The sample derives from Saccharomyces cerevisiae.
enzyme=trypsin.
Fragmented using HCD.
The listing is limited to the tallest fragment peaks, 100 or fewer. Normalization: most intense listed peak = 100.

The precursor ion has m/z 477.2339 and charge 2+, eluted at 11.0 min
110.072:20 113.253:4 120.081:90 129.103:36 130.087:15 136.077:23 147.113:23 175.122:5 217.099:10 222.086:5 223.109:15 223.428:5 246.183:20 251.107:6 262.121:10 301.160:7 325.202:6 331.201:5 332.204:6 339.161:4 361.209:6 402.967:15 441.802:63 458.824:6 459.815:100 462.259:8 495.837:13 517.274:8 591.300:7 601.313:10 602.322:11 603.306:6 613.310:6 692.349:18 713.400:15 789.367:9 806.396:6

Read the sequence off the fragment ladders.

A precursor at m/z 477.2339 with charge 2+ means a neutral mass of 952.453 Da.

Here is the y series, read from the C-terminus and starting from water plus a proton (19.018):
y1 147.113: +128.095 = K
y2 246.183: +99.070 = V
y3 361.209: +115.026 = D
y4 462.259: +101.050 = T
y5 591.300: +129.041 = E
y6 692.349: +101.049 = T
y7 806.396: +114.047 = N
Gap between the last y ion and the whole peptide (MH+): 147.06 = F

The matched peptide reads FNTETDVK and has a calculated mass of 952.450 Da.

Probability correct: 0.99
Ion assignments: 120.081 imm. F, 129.103 y_1-18, 147.113 y_1, 246.183 y_2, 692.349 y_6, 130.087 y_1-17, 262.121 b_2, 789.367 y_7-17, 462.259 y_4, 591.300 y_5, 361.209 y_3, 806.396 y_7